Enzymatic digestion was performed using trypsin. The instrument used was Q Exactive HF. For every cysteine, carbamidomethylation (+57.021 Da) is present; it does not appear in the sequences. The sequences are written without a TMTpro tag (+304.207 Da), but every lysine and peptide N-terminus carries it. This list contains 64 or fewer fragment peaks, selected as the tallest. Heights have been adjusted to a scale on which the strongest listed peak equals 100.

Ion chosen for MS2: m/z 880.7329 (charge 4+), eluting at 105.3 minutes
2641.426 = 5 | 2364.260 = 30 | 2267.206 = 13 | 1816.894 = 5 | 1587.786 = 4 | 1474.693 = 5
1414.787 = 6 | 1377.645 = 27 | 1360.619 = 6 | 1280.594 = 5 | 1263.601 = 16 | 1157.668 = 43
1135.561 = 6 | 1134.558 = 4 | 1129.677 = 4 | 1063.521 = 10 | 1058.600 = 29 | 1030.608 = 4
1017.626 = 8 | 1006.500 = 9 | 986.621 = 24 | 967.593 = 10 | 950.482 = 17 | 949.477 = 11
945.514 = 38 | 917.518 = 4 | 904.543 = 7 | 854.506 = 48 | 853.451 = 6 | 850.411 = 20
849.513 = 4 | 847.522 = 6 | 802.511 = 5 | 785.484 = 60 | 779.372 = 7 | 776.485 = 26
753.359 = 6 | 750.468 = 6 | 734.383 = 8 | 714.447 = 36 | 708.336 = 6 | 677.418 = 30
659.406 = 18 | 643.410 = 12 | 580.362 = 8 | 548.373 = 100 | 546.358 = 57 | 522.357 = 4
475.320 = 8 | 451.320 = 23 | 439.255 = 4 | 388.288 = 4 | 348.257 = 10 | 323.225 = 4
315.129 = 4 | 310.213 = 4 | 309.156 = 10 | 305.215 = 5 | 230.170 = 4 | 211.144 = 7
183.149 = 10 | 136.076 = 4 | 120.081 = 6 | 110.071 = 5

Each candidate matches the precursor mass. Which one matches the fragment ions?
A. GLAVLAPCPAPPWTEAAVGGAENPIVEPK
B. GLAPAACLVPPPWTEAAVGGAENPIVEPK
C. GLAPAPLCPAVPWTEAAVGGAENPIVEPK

B; GLAPAACLVPPPWTEAAVGGAENPIVEPK.

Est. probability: 99%
Labelled peaks: 548.373 = y2, 785.484 = b6, 546.358 = b3, 1157.668 = b9, 945.514 = b7, 714.447 = b5, 677.418 = y3, 1058.600 = b8, 776.485 = y4, 986.621 = y6, 451.320 = y1, 659.406 = y3-H2O, 643.410 = b4, 183.149 = int. PI-CO, 475.320 = b2, 211.144 = int. PI, 708.336 = int. PPPWTE, 1414.787 = y11, 305.215 = intact tag, 315.129 = int. AEN, 1129.677 = a9, 439.255 = int. PIVE, 917.518 = a7, 310.213 = int. LVP, 1030.608 = a8